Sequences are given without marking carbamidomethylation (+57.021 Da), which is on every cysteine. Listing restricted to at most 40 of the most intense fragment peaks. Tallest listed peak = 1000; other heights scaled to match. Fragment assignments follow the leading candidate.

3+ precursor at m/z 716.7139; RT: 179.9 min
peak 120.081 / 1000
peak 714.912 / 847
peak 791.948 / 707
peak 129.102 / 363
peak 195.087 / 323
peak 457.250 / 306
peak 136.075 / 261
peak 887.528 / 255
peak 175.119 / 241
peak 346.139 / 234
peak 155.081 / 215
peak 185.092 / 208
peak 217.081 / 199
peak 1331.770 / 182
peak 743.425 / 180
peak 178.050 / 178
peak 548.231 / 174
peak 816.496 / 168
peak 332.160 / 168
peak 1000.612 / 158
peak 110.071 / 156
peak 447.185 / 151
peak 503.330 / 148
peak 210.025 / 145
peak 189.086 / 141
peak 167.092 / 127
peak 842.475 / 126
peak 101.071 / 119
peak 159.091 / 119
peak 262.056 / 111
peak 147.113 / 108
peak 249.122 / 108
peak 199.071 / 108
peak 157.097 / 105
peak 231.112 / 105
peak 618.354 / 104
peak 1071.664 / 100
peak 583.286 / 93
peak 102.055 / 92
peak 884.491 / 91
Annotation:
120.08 → imm. F
136.08 → imm. Y
155.08 → int. PG
175.12 → y1
189.09 → a2
199.07 → b2-18
217.08 → b2
231.11 → int. TF-18
249.12 → int. TF
332.16 → int. PYA
346.14 → b3-18
447.19 → b4-18
503.33 → y4
548.23 → b5-18
583.29 → int. PGPPYA
618.35 → y5
714.91 → y13^2
743.43 → y14^2
791.95 → y15^2
816.50 → y7
842.48 → y16^2
884.49 → y17-17^2
887.53 → y8
1000.61 → y9
1071.66 → y10
1331.77 → y12
Likeliest peptide: DTFTTPGPPYALAVVDVTKR (prob. 0.99)
PTMs: none
Chemical formula: C98H154N24O30
Calculated mass: 2147.1263 Da
Share of listed intensity explained: 72%
Bonds covered: 13 of 19
Protein: Titin (TTN, Q8WZ42)
Protein positions: 15106-15125
Species: Homo sapiens
Order taken from the database: D1-T2, F3-T4, P9-Y10, V17-K19

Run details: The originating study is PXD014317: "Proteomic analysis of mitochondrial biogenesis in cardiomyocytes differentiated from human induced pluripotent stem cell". Organisms in this study: Homo sapiens and Mus musculus. Sample details: material: iPSC-derived cardiomyocytes; time: day 105 of differentiation; extract: mitochondria-enriched protein extract. Digestion of the proteins employed trypsin. Instrument of acquisition: Q Exactive.